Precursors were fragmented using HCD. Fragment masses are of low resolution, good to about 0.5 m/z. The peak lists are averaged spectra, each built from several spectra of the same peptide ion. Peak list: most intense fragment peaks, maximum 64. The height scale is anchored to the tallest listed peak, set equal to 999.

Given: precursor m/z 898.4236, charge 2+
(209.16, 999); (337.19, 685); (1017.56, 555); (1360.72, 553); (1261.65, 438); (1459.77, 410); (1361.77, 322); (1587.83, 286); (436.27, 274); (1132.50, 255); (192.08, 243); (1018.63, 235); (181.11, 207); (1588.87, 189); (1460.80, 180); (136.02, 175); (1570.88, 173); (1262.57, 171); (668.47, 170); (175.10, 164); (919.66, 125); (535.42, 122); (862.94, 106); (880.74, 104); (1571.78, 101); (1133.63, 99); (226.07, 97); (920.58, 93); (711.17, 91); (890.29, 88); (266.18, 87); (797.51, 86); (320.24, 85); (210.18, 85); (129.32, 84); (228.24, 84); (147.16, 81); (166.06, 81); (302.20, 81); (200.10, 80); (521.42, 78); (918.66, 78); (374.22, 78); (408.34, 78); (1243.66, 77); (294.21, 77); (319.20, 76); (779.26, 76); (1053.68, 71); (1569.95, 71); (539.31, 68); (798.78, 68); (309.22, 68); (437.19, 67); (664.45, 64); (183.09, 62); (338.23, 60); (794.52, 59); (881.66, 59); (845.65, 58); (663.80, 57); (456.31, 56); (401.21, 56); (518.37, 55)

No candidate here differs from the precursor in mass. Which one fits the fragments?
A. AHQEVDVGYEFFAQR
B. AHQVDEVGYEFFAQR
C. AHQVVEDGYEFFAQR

Which one? C, AHQVVEDGYEFFAQR.

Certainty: almost certain
Peak assignments:
  175.10 y1
  374.22 y3
  521.42 y4
  668.47 y5
  797.51 y6
  1017.56 y8
  1132.50 y9
  1261.65 y10
  1360.72 y11
  1459.77 y12
  1587.83 y13
  794.52 y13++
  862.94 y14++
  209.16 b2
  337.19 b3
  436.27 b4
  535.42 b5
  664.45 b6
  1243.66 y10-H2O
  1569.95 y13-H2O
  1570.88 y13-NH3
  319.20 b3-H2O
  320.24 b3-NH3
  518.37 b5-NH3
  181.11 a2
  309.22 a3
  408.34 a4
  136.02 imm(Y)
  437.19 b4 isotope
  1018.63 y8 isotope
  1133.63 y9 isotope
  1262.57 y10 isotope
  1361.77 y11 isotope
  1460.80 y12 isotope
  1571.78 y13-NH3 isotope
  1588.87 y13 isotope